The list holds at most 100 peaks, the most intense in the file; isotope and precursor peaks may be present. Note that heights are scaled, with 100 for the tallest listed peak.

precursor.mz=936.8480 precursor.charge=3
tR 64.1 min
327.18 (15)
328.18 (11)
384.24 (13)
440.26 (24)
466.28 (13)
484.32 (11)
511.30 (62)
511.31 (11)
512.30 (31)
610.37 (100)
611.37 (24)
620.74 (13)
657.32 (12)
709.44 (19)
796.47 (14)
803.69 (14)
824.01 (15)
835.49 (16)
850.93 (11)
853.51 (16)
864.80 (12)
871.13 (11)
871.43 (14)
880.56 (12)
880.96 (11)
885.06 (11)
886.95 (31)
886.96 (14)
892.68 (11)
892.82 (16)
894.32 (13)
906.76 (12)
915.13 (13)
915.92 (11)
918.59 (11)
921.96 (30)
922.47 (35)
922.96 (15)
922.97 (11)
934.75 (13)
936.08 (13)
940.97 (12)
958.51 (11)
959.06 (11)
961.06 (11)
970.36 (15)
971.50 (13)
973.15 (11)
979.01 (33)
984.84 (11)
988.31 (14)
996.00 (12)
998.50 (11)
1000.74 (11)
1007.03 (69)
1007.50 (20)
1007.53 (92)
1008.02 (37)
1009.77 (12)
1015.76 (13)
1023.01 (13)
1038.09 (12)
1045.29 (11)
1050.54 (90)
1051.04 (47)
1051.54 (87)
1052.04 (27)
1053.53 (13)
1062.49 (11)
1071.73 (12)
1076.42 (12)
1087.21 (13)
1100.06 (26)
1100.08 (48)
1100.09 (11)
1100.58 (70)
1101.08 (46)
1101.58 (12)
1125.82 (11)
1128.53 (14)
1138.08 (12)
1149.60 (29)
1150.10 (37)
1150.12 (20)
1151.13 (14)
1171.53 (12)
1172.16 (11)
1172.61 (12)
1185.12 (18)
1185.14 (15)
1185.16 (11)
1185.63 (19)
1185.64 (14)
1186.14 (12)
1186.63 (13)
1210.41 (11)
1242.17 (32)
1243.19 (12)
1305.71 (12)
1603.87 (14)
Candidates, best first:
1) VVQLAVVSGIAAPAISAALAYFDSYRR (probable)
Calculated monoisotopic mass: 2807.5334 Da | Bonds covered: 12 of 26 | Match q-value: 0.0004 | Residues whose order the peaks leave open: A14-R27
Peak annotations:
1603.87 → y14
850.93 → y15++ +P
886.95 → y16++ +A
922.47 → y17++ +A
979.01 → y18++ +I
1007.53 → y19++ +G
1050.54 → y20++ +S
1100.58 → y21++ +V
1150.10 → y22++ +V
1185.12 → y23++ +A
1242.17 → y24++ +L
1305.71 → y25++ +Q
327.18 → b3 +VVQ
440.26 → b4 +L
511.30 → b5 +A
610.37 → b6 +V
709.44 → b7 +V
796.47 → b8 +S
853.51 → b9 +G
835.49 → b9-H2O
611.37 → b6 isotope

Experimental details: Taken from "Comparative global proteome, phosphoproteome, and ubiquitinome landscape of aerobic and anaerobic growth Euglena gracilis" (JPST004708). Species: Euglena gracilis. Sample details: strain: NIES-48; material: cells; treatment: aerobic; medium: nitrogen-free modified Cramer-Myers medium pH 3.5; extract: K-epsilon-GG ubiquitin remnant peptide enrichment; method: timsTOF HT, 60 min gradient, DDA. The protease here was trypsin. Low-resolution MS/MS; allow 0.5 m/z on fragment masses.